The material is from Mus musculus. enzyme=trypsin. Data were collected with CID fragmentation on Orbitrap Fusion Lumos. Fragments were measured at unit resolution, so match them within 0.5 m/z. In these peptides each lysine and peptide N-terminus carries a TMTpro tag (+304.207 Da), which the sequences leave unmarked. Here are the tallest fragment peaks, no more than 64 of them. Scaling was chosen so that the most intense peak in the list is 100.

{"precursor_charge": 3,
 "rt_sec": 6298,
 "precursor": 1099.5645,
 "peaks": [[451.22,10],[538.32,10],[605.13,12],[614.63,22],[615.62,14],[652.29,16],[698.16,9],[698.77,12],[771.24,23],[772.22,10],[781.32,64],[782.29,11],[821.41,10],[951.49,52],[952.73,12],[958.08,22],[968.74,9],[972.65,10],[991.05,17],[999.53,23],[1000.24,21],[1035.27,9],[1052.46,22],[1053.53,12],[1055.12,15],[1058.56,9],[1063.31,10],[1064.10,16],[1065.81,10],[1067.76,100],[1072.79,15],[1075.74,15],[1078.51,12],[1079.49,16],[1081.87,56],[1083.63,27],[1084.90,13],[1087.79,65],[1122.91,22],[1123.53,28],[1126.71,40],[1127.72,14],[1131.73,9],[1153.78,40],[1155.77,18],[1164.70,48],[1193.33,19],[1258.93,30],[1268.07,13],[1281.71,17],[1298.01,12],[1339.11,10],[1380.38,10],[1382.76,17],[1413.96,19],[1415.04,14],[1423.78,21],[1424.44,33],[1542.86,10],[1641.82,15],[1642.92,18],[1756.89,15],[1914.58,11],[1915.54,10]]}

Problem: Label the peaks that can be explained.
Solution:
y1	451.22
y2	538.32
y3	652.29
y4	781.32
y6	951.49
y7	1052.46
y8	1153.78
y9	1281.71
y10	1382.76
y12 2+	771.24
b7	1126.71
b10	1542.86
b11	1641.82
b12	1756.89
b14 2+	958.08
b16 2+	1072.79
b17 2+	1123.53
b20 2+	1258.93
b22 2+	1380.38
b23 2+	1423.78
b18-H2O 2+	1164.70
b19-H2O 2+	1193.33
b15-H2O 2+ or a6	999.53
y4 M+1	782.29
y7 M+1	1053.53
b7 M+1	1127.72
b11 M+1	1642.92

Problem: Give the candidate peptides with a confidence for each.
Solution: YFPDVTVTWEVDGTTQTTGIENSK - confident

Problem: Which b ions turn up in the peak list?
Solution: b7, b10, b11, b12, b14, b16, b17, b20, b22 and b23.

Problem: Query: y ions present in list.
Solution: y1, y2, y3, y4, y6, y7, y8, y9, y10 and y12.

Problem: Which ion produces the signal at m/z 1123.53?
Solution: The peak at m/z 1123.53 belongs to b17 2+, i.e. the first 17 residues (YFPDVTVTWEVDGTTQT), charge 2+.